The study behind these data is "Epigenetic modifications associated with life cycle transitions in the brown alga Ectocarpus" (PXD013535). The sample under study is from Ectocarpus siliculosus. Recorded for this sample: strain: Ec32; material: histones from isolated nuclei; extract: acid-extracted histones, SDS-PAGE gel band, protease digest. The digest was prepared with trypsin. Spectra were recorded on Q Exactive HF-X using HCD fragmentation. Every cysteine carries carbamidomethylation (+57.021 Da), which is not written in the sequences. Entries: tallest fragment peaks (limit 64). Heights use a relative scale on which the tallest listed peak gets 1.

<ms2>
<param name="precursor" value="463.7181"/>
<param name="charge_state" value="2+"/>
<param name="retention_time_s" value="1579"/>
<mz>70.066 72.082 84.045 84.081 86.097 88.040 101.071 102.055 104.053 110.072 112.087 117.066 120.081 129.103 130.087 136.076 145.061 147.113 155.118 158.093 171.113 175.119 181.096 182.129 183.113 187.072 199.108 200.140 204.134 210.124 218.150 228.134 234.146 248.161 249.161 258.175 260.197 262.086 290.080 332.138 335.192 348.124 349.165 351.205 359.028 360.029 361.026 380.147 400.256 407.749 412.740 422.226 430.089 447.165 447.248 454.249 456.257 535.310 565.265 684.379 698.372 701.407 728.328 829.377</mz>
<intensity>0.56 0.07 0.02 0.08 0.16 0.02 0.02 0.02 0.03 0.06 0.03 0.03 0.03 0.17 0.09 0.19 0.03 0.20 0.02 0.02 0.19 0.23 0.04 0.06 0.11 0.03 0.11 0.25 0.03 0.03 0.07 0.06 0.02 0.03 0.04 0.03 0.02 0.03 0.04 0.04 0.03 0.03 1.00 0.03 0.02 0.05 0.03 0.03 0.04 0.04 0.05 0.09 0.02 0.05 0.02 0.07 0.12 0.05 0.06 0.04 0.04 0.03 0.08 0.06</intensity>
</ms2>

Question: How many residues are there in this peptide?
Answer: It has 8 residues.

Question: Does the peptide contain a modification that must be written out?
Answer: No modifications to list.

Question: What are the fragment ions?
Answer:
70.066  immonium P
84.045  immonium E-H2O
84.081  immonium K-NH3
102.055  immonium E
104.053  immonium M
129.103  y1-H2O
130.087  y1-NH3
136.076  immonium Y
147.113  y1
171.113  a2
181.096  b2-H2O
199.108  b2
200.140  y2-H2O
218.150  y2
348.124  int(SEM)
380.147  int(YSE)
565.265  y5
728.328  y6
829.377  y7

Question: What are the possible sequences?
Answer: PTYSEMAK
ID confidence: 0.99
Looks chimeric with: QVYISSTK, charge 2, m/z 463.25; its peaks: b2 228.134, y2 248.161, y3 335.192, y4 422.226, y5 535.310, y6 698.372